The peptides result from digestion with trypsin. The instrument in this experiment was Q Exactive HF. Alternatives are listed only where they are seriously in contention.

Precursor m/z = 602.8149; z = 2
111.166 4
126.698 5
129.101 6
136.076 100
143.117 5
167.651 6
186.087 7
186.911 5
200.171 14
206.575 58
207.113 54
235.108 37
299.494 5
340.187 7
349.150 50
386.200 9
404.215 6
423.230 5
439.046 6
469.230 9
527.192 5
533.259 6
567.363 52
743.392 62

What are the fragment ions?
404.215 y3 +EQK
533.259 y4 +E
743.392 y6 +PL
235.108 b2 +YA
349.150 b3 +N
129.101 y1-H2O
386.200 y3-H2O
207.113 a2
186.087 internal AN
340.187 internal PLE
469.230 internal PLEE
136.076 Y immonium

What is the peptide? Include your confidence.
#1 YANLPLEEQK 99%

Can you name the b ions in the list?
b2 and b3.

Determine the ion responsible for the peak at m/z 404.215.
m/z 404.215 is labelled y3, which refers to the last 3 residues (EQK), charge 1+.

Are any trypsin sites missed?
No missed cleavages.